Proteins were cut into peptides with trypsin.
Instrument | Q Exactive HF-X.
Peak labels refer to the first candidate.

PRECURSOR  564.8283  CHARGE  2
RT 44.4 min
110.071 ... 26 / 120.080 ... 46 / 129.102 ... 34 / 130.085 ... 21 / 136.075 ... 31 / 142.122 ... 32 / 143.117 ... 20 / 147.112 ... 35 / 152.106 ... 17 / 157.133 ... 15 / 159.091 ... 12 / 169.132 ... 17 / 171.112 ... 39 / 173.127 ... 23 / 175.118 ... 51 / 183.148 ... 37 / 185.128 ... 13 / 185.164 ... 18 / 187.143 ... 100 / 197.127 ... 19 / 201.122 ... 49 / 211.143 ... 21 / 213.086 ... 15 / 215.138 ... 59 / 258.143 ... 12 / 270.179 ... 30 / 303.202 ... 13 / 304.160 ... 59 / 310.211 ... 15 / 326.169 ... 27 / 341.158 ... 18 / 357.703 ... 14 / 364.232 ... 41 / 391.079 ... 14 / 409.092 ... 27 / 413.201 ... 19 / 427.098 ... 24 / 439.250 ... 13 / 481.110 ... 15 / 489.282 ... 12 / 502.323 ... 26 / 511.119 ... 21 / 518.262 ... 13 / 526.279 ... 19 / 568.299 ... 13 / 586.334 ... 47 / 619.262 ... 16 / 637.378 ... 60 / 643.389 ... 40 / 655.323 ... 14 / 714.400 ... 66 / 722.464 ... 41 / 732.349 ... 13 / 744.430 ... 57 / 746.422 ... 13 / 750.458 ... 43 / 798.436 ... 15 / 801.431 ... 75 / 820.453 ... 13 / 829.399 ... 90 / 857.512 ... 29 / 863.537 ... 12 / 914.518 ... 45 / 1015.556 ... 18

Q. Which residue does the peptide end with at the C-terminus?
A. K = lysine.

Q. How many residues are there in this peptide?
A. The peptide is 10 residues long.

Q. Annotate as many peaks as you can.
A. 147.112 = y_1; 502.323 = y_4; 714.400 = y_6; 357.703 = y_6^2; 801.431 = y_7; 914.518 = y_8; 1015.556 = y_9; 215.138 = b_2; 129.102 = y_1-H2O; 130.085 = y_1-NH3; 258.143 = y_2-H2O; 197.127 = b_2-H2O; 310.211 = b_3-H2O; 187.143 = a_2; 326.169 = internal PDL; 413.201 = internal ISPD; 439.250 = internal PDLL

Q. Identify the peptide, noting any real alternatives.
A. LTISPDLLEK
Match confidence: 0.99
Probable second peptide in the scan: GRPIVNLLPLEADER (3+), giving 175.118 = y_1; 304.160 = y_2; 619.262 = y_5; 637.378 = b_6; 732.349 = y_6; 750.458 = b_7; 829.399 = y_7; 863.537 = b_8